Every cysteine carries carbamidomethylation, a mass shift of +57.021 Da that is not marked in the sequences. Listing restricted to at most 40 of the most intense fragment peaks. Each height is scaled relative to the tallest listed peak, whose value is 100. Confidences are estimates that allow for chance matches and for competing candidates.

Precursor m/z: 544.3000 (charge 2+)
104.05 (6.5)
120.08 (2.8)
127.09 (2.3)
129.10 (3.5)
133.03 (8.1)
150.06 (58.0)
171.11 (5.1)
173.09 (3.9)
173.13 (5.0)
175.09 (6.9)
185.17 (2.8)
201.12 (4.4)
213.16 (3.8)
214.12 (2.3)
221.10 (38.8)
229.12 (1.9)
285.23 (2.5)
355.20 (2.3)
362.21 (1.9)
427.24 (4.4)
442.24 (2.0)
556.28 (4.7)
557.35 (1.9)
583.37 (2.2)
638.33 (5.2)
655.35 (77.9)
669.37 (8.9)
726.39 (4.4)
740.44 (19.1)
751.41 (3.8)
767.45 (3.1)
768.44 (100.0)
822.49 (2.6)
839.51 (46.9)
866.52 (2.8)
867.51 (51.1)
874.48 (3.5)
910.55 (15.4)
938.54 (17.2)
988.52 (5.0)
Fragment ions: 104.05 = imm. M, 150.06 = y1, 171.11 = internal VA, 185.17 = internal LV-CO, 201.12 = internal LD-CO, 213.16 = internal LV, 214.12 = b2, 221.10 = y2, 229.12 = internal LD, 427.24 = b4, 442.24 = internal GRLD, 638.33 = b6-NH3, 655.35 = b6, 740.44 = a7, 751.41 = b7-NH3, 768.44 = b7, 839.51 = a8, 867.51 = b8, 874.48 = y8, 910.55 = a9, 938.54 = b9, 988.52 = y9
Hits:
- VNGRLDLVAM (confident)
Modifications: none; Molecular formula: C46H82N14O14S; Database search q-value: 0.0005; Stretches of unproven order: G3-R4, L5-D6

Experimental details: The biological source of the sample is Caenorhabditis elegans. Sample conditions: strain: syp-4::ha(ie29); gfp::cosa-1(meIs8); genotype: HA-tagged SYP-4, GFP-tagged COSA-1; material: meiotic nuclei from germline; time: young adult (48 hours after L1); medium: peptone-enriched nematode growth medium with E. coli OP50; treatment: bait: anti-HA antibody (SYP-4::HA); extract: anti-HA immunoprecipitation, in-gel digestion. The digesting enzyme was chymotrypsin.